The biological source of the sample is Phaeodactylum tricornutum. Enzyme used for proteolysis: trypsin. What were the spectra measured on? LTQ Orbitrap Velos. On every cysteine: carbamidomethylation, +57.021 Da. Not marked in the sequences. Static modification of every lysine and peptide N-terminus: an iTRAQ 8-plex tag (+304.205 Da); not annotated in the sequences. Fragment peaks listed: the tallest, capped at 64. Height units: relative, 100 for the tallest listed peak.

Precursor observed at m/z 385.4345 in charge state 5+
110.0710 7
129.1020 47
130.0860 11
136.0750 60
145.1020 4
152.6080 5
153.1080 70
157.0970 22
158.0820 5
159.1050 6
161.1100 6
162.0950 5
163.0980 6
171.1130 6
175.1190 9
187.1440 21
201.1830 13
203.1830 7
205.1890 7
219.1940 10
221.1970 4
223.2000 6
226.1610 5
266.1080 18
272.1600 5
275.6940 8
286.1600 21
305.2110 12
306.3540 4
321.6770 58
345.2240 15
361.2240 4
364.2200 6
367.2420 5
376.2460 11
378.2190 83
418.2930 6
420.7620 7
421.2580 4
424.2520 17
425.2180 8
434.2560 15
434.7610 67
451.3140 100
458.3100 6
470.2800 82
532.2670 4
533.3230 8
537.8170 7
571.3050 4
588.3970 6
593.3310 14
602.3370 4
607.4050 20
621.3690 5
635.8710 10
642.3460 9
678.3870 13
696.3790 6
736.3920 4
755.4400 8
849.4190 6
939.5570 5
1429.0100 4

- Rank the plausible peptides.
  1. EHALLAYTLGVK (almost certain)

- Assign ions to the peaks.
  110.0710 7 imm. H
129.1020 47 int. GV-CO
130.0860 11 ?
136.0750 60 imm. Y
145.1020 4 ?
152.6080 5 ?
153.1080 70 ?
157.0970 22 int. GV
158.0820 5 ?
159.1050 6 ?
161.1100 6 ?
162.0950 5 ?
163.0980 6 ?
171.1130 6 int. LG
175.1190 9 ?
187.1440 21 ?
201.1830 13 ?
203.1830 7 ?
205.1890 7 ?
219.1940 10 ?
221.1970 4 ?
223.2000 6 ?
226.1610 5 y1²⁺
266.1080 18 ?
272.1600 5 int. TLG
275.6940 8 y2²⁺
286.1600 21 b2²⁺
305.2110 12 tag ion
306.3540 4 ?
321.6770 58 b3²⁺
345.2240 15 ?
361.2240 4 ?
364.2200 6 ?
367.2420 5 ?
376.2460 11 ?
378.2190 83 b4²⁺
418.2930 6 ?
420.7620 7 ?
421.2580 4 ?
424.2520 17 ?
425.2180 8 ?
434.2560 15 b1
434.7610 67 b5²⁺
451.3140 100 y1
458.3100 6 ?
470.2800 82 b6²⁺
532.2670 4 ?
533.3230 8 ?
537.8170 7 ?
571.3050 4 b2
588.3970 6 ?
593.3310 14 b8-H2O²⁺
602.3370 4 b8²⁺
607.4050 20 y3
621.3690 5 ?
635.8710 10 ?
642.3460 9 b3
678.3870 13 b10-H2O²⁺
696.3790 6 ?
736.3920 4 ?
755.4400 8 b4
849.4190 6 ?
939.5570 5 b6
1429.0100 4 ?

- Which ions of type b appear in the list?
  b1, b2, b3, b4, b5, b6 and b8.

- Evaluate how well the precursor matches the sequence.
  The theoretical m/z is 385.4363, which gives an error of -4.6 ppm.

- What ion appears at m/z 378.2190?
  The ion at m/z 378.2190 is b4²⁺, corresponding to the first 4 residues (EHAL), charge 2+.

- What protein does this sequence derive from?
  Elongation factor 1 alpha (Q5EUA2), residues 117 to 128.